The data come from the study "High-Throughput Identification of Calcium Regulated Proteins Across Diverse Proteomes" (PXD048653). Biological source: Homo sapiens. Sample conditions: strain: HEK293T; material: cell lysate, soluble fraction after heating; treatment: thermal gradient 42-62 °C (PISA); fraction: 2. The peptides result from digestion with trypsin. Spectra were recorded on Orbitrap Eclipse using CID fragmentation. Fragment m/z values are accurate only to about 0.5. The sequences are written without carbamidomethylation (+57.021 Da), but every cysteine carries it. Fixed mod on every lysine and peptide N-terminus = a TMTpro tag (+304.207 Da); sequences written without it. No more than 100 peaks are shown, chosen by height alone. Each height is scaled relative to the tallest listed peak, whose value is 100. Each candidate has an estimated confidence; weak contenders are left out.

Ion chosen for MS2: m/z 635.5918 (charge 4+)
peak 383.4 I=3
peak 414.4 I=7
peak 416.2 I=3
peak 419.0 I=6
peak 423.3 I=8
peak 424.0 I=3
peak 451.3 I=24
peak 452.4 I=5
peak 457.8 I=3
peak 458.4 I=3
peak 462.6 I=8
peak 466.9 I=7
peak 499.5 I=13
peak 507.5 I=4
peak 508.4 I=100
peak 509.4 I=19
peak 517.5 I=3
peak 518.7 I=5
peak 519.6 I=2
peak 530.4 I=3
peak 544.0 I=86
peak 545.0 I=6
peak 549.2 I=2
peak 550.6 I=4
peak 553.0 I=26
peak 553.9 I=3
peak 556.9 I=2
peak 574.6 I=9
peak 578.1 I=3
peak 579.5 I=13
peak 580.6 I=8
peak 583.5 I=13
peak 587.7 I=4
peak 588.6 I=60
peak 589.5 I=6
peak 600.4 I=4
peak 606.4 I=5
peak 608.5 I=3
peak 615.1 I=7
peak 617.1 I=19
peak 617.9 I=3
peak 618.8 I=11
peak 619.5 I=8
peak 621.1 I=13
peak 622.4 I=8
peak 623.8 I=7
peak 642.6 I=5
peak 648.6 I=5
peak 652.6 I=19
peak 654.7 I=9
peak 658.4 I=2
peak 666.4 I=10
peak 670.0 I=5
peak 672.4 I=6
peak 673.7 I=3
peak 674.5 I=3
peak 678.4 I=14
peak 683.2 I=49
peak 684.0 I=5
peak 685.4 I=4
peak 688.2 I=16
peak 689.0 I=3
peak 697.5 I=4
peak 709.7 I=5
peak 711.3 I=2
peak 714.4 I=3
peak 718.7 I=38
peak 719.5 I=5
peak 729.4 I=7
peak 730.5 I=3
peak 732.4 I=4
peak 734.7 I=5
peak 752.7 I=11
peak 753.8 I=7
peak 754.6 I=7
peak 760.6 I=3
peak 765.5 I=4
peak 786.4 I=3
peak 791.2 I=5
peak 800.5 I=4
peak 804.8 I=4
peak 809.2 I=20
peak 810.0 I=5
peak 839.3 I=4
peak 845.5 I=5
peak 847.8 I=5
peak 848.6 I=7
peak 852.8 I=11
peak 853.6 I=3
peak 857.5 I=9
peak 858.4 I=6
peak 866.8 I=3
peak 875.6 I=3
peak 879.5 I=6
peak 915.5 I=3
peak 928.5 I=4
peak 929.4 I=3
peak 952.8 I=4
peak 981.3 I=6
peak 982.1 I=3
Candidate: GPADSLSTAAGAAELSAEGAGK
Confidence: secure
Modified residues: only the fixed ones; Chemical formula: C95[13C]14H181N25[15N]4O39; Error: -1.6 ppm; Intensity explained: 47%; Neutral mass: 2538.338 Da; Order not fixed by the main ion series: G1-A3, D4-S5, S7-A9, E18-G19
Peak labels: 508.4 (y2), 588.6 (b10++), 683.2 (y12++), 718.7 (y13++), 451.3 (y1), 809.2 (b15++), 509.4 (y2 13C), 652.6 (b12++), 617.1 (b11++), 688.2 (b13++), 579.5 (y3), 583.5 (y9++), 852.8 (b16++), 752.7 (b14++), 654.7 (y11++), 462.6 (y7++), 452.4 (y1 13C), 845.5 (b6), 732.4 (b5), 765.5 (y5), 530.4 (b3)